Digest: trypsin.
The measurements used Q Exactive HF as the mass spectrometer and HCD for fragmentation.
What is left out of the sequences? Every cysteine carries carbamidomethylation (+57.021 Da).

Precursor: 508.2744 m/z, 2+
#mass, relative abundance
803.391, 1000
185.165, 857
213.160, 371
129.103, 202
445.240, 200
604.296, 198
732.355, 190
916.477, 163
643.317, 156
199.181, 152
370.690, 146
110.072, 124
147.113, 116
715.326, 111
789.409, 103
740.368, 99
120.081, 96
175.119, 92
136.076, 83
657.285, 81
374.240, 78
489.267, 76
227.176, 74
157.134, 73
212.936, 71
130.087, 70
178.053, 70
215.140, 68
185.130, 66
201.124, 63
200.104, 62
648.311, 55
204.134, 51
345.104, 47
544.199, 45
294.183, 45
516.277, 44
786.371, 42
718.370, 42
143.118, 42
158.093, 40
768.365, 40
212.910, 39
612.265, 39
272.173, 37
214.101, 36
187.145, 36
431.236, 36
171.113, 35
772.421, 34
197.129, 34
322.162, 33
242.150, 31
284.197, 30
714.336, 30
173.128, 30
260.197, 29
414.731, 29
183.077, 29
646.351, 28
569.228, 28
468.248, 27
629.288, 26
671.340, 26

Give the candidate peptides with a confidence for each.
VLAQDDNIK [99%]

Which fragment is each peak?
129.103 (y(1)-H2O), 130.087 (y(1)-NH3), 147.113 (y(1)), 157.134 (LA-CO internal), 185.130 (LA internal), 185.165 (a(2)), 200.104 (AQ internal), 213.160 (b(2)), 260.197 (y(2)), 284.197 (b(3)), 345.104 (DDN internal), 374.240 (y(3)), 489.267 (y(4)), 604.296 (y(5)), 715.326 (y(6)-NH3), 732.355 (y(6)), 786.371 (y(7)-NH3), 803.391 (y(7)), 916.477 (y(8))

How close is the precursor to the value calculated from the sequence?
Calc. m/z 508.2746, error -0.3 ppm.